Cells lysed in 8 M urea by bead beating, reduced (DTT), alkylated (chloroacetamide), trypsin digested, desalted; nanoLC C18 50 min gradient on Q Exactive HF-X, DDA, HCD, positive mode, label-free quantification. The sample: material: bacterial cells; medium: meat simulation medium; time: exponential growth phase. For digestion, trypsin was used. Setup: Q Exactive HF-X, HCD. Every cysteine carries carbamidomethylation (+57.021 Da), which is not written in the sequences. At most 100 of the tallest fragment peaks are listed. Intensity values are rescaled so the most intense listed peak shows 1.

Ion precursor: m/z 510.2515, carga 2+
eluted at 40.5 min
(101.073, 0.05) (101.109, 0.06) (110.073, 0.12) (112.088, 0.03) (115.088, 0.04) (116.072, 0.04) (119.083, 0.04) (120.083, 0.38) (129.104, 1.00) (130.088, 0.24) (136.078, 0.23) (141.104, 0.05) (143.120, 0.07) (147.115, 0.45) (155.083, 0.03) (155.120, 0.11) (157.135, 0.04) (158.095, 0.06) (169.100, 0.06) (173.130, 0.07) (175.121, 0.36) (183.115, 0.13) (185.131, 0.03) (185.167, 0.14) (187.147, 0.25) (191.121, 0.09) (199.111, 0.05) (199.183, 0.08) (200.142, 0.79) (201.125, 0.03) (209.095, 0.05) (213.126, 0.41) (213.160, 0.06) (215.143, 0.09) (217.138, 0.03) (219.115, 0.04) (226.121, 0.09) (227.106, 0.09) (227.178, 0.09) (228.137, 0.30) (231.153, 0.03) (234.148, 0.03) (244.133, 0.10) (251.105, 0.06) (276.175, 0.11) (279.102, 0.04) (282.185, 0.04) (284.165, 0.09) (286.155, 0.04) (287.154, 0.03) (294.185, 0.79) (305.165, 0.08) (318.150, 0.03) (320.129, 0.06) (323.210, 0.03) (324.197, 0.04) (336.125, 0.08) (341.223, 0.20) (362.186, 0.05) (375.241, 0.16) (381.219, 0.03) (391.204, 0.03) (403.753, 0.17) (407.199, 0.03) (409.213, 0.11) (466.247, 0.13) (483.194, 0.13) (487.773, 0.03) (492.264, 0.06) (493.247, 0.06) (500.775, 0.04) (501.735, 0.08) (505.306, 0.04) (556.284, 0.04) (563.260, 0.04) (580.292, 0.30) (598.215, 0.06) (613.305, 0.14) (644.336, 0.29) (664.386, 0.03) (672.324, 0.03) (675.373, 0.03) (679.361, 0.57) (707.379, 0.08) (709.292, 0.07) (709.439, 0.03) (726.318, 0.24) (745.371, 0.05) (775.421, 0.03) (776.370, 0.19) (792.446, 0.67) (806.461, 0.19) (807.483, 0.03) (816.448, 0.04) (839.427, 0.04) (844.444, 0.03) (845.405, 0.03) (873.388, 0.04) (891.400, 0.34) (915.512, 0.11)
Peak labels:
| m/z | ion |
|---|---|
| 147.115 | y1 +K |
| 294.185 | y2 +F |
| 409.213 | y3 +D |
| 556.284 | y4 +F |
| 613.305 | y5 +G |
| 776.370 | y6 +Y |
| 891.400 | y7 +D |
| 244.133 | b2 +KD |
| 407.199 | b3 +Y |
| 726.318 | b6 +GFD |
| 873.388 | b7 +F |
| 129.104 | y1-H2O |
| 130.088 | y1-NH3 |
| 276.175 | y2-H2O |
| 391.204 | y3-H2O |
| 226.121 | b2-H2O |
| 227.106 | b2-NH3 |
| 709.292 | b6-NH3 |
| 101.109 | a1 |
| 501.735 | precursor-NH3++ |
| 320.129 | internal GFD |
| 336.125 | internal DYG |
| 483.194 | internal DYGF |
| 120.083 | immonium F |
| 136.078 | immonium Y |
Proposed peptide: KDYGFDFK - 99%
Mods: none; Molecular formula: C49H66N10O14; Mass error: +12.2 ppm; Intensity explained: 39%; Bond coverage: 7 of 7; Organism: Carnobacterium maltaromaticum